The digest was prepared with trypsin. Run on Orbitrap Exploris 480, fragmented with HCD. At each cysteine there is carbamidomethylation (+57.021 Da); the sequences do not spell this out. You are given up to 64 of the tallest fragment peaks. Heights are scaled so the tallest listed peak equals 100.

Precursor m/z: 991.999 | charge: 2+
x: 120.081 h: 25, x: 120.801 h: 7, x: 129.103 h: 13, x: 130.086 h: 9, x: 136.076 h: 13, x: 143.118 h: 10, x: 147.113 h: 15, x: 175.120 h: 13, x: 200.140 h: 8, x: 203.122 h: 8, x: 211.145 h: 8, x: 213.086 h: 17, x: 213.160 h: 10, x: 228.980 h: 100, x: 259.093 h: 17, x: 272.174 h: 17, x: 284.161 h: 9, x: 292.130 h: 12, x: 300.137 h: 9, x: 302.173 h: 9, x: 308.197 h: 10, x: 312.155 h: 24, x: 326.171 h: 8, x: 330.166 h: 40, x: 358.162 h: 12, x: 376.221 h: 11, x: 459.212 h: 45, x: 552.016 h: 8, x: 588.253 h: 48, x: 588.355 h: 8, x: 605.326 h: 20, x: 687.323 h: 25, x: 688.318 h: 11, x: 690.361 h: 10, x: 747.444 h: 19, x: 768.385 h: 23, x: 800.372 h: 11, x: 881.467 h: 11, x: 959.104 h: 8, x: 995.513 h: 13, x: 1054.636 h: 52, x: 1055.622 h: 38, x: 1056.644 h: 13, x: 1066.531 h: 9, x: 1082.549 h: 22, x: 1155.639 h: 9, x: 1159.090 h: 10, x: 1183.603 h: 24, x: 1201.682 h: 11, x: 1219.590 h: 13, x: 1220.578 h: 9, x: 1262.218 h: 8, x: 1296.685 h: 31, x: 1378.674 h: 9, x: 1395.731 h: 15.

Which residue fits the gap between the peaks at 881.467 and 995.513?
The gap amounts to 114.046; the matching residue is asparagine (N) at residue mass 114.043.

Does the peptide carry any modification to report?
Yes. What should be reported: acetylation on the N-terminus.

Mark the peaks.
b(5) 588.253, b(4) 459.212, b(3) 330.166, y(11) 1296.685, b(6) 687.323, y(10) 1183.603, b(3)-18 312.155, y(6) 768.385, y(9) 1082.549, y(5) 605.326, internal EE 259.093, b(2)-18 213.086, y(12) 1395.731, y(1) 147.113, y(1)-18 129.103, Y immonium 136.076, y(8) 995.513, internal VEE 358.162, y(7) 881.467, y(3) 376.221, internal VL 213.160, y(1)-17 130.086, b(12) 1378.674, a(3) 302.173

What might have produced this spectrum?
(ac)-TSVEEVLTSNLYTQQTK
P(correct): 0.99

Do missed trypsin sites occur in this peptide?
None present.

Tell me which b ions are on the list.
b3, b4, b5, b6 and b12.